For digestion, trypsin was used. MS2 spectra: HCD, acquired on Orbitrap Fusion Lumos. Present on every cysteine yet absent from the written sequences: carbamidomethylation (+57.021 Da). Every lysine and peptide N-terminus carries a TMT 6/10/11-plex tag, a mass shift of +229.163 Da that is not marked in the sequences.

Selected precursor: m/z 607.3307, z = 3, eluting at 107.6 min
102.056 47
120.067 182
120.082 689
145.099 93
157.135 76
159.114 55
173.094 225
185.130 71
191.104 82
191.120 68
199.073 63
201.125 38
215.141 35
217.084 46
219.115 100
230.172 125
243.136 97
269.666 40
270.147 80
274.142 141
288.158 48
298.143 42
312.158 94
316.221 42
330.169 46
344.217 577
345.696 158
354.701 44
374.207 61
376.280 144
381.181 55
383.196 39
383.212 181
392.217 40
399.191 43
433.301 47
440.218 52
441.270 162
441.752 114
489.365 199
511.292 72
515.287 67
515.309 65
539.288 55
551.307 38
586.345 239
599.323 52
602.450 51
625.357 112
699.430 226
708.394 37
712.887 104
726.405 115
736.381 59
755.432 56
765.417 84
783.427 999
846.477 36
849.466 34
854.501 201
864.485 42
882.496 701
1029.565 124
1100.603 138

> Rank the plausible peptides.
  NPPSTGVFALESVTAT (confidence 99%)

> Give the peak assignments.
y1 120.067
y2 191.104
b1 344.217
b2 441.270
b4 625.357
b5 726.405
b6 783.427
b7 882.496
b8 1029.565
b9 1100.603
y1-H2O 102.056
y2-H2O 173.094
y3-H2O 274.142
b5-H2O 708.394
b6-H2O 765.417
b7-H2O 864.485
a1 316.221
a6 755.432
a7 854.501
int. AL-CO 157.135
int. AL 185.130
int. FA-CO 191.120
int. ES-H2O 199.073
int. VT 201.125
int. LE-CO 215.141
int. ES 217.084
int. FA 219.115
int. LE 243.136
int. SVT-H2O 270.147
int. SVT 288.158
int. LES-H2O 312.158
int. LES 330.169
int. PPST 383.196
int. PPSTG 440.218
int. PPSTGV 539.288
immonium F 120.082
tag ion 230.172

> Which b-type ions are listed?
b1, b2, b4, b5, b6, b7, b8 and b9.

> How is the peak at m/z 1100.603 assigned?
m/z: 1100.603 | Ion: b9 | Description: the first 9 residues (NPPSTGVFA), charge 1+